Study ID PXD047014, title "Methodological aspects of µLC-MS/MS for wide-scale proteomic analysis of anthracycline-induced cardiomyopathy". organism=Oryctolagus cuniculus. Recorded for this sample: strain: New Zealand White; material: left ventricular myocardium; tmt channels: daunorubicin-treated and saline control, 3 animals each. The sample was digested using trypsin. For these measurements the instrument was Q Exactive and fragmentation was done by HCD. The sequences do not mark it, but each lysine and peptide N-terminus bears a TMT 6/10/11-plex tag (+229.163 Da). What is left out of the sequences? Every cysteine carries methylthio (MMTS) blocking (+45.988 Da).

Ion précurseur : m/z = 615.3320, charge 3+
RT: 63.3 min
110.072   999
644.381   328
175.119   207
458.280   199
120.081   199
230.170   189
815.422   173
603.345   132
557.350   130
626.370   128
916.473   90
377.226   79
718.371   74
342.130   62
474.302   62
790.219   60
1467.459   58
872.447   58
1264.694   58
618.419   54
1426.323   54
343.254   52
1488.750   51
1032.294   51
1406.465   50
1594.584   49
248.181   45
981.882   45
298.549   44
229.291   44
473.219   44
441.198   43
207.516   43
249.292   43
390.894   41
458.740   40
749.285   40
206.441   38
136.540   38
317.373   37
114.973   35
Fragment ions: 110.072 -> immonium H | 644.381 -> b4+ | 175.119 -> y1+ | 458.280 -> b2+ | 120.081 -> immonium F | 230.170 -> intact tag | 815.422 -> y7+ | 603.345 -> y5+ | 557.350 -> b3+ | 626.370 -> b4-H2O+ | 916.473 -> y8+ | 718.371 -> y6+ | 342.130 -> internal-PDE | 474.302 -> y4+ | 343.254 -> b1+ | 441.198 -> internal-PDEV | 458.740 -> y8++
Assignment: LDVSHFTPDEVTVR - 0.99
Molecular formula: C79[13C]4H131N20[15N]O26 | Calculated mass: 1842.9679 Da | Precursor mass error: +3.4 ppm | Matched intensity: 73% | Cleavages seen: 10 of 13 | Protein match: Heat shock protein beta-2 (HSPB2, G1T4G1) | Measured neutral mass: 1842.974 Da | Cleavage: one end was not made by the enzyme